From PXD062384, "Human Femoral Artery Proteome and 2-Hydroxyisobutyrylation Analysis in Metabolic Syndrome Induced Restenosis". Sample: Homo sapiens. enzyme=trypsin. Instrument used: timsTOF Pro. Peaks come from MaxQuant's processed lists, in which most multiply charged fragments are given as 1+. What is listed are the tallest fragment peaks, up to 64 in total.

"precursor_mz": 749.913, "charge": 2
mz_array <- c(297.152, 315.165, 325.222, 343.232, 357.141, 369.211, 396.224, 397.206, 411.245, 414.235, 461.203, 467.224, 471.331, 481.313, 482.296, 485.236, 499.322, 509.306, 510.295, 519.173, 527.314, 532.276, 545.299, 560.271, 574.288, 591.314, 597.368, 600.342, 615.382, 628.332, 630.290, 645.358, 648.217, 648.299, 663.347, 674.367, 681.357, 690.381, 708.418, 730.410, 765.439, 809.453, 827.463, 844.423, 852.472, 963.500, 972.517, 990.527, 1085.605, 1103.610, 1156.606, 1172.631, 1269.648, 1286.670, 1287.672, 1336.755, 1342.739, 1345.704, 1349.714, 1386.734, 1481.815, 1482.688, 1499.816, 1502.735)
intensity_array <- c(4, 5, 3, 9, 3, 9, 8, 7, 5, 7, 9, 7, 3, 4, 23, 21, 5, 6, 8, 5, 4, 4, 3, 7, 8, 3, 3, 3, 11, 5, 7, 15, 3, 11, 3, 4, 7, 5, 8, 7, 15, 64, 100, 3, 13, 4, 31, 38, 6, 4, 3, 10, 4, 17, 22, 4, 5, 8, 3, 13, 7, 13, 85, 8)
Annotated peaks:
  343.23 y3
  471.33 y4
  615.38 y6
  809.45 y8
  972.52 y9
  1085.61 y10
  1172.63 y11
  1286.67 y12
  414.24 b4
  527.31 b5
  690.38 b6
  1156.61 b11
  325.22 y3-H2O
  597.37 y6-H2O
  1269.65 y12-NH3
  396.22 b4-H2O
  397.21 b4-NH3
  509.31 b5-H2O
  510.30 b5-NH3
  499.32 a5
  315.17 int(NSL)
  467.22 int(PD(-18.01)GSK)
  1287.67 y12 isotope
Candidate: LVNSLYPD(-18.01)GSKPVK
Estimated confidence: low, 60%
Also possible: LVNS(-18.01)LYPDGSKPVK (very low, 10%)
Observed mass: 1497.811 Da